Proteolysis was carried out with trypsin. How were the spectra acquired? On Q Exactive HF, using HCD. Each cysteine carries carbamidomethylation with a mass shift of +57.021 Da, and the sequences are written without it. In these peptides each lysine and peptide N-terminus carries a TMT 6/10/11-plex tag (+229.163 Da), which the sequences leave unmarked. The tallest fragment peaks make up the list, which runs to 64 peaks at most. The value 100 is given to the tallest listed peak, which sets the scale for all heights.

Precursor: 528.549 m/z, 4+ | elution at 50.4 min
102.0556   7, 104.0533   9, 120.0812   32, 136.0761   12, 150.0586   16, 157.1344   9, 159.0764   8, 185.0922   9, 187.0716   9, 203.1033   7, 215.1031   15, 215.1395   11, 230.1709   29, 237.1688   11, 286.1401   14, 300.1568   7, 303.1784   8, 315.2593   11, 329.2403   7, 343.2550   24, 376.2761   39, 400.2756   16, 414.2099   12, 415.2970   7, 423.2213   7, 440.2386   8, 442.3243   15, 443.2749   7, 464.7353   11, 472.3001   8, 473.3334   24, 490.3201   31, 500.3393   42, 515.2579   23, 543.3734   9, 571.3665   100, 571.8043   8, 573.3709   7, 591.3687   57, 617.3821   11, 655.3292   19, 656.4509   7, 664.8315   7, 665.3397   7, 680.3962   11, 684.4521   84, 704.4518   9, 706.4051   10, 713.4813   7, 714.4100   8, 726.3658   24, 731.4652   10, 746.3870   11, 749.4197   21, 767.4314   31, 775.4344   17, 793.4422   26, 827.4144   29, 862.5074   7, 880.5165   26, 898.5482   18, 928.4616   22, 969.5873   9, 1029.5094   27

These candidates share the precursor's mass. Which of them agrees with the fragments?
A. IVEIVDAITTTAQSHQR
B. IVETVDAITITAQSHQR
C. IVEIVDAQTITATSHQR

Option: A; peptide: IVEIVDAITTTAQSHQR.

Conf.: 0.99
Fragment assignments: 571.3665 -> b3, 684.4521 -> b4, 230.1709 -> intact tag, 827.4144 -> y7, 1029.5094 -> y9, 343.2550 -> b1, 726.3658 -> y6, 515.2579 -> y9^2, 928.4616 -> y8, 655.3292 -> y5, 898.5482 -> b6, 215.1031 -> internal VD, 442.3243 -> b2, 286.1401 -> internal VDA, 414.2099 -> y7^2, 315.2593 -> a1, 464.7353 -> y8^2, 215.1395 -> internal IT, 187.0716 -> internal DA, 969.5873 -> b7, 185.0922 -> internal TT-H2O, 543.3734 -> a3, 303.1784 -> y2, 440.2386 -> y3, 571.8043 -> y10^2, 159.0764 -> internal DA-CO, 203.1033 -> internal TT, 300.1568 -> internal DAI, 664.8315 -> y12^2, 102.0556 -> immonium E
Likely also present: VFGFSLITNK [z=3] - 376.2761 -> y1, 490.3201 -> y2, 591.3687 -> y3, 680.3962 -> b4, 704.4518 -> y4, 767.4314 -> b5, 880.5165 -> b6